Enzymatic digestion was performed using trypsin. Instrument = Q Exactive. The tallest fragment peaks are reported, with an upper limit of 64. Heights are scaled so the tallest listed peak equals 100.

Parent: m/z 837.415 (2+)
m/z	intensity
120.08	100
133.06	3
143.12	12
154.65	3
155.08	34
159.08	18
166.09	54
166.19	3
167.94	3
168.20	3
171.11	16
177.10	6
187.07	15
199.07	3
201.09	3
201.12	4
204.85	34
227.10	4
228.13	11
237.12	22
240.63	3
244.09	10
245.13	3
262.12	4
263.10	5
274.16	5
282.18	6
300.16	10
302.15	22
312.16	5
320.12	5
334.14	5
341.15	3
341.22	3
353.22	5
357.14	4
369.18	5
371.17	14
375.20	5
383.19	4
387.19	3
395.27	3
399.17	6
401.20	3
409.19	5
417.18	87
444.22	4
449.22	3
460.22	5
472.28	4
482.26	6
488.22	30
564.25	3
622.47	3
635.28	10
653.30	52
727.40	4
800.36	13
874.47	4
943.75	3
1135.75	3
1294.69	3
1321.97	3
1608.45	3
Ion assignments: {"imm. F": 120.08, "a(2)": 143.12, "internal PG": 155.08, "internal DA-CO": 159.08, "y(1)": 166.09, "b(2)": 171.11, "internal DA": 187.07, "internal AE": 201.09, "internal SI": 201.12, "internal LN": 228.13, "y(2)": 237.12, "internal FP": 245.13, "internal NF": 262.12, "internal FD": 263.10, "b(3)": 300.16, "internal FPG": 302.15, "internal GFD": 320.12, "y(3)-H2O": 334.14, "internal ILN": 341.22, "b(4)-H2O": 369.18, "internal LNF": 375.20, "b(4)": 387.19, "internal AESI": 401.20, "internal NFF": 409.19, "internal PGFD": 417.18, "internal FFPG": 449.22, "b(5)-H2O": 482.26, "internal PGFDA": 488.22, "y(6)-H2O": 635.28, "y(6)": 653.30, "b(7)": 727.40, "y(7)": 800.36, "b(8)": 874.47}
Matches:
  VAESILNFFPGFDAF - 0.99
Mods: none
Monoisotopic mass: 1672.8137 Da
Explained intensity: 78%
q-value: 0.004
Specificity: one end was not made by the enzyme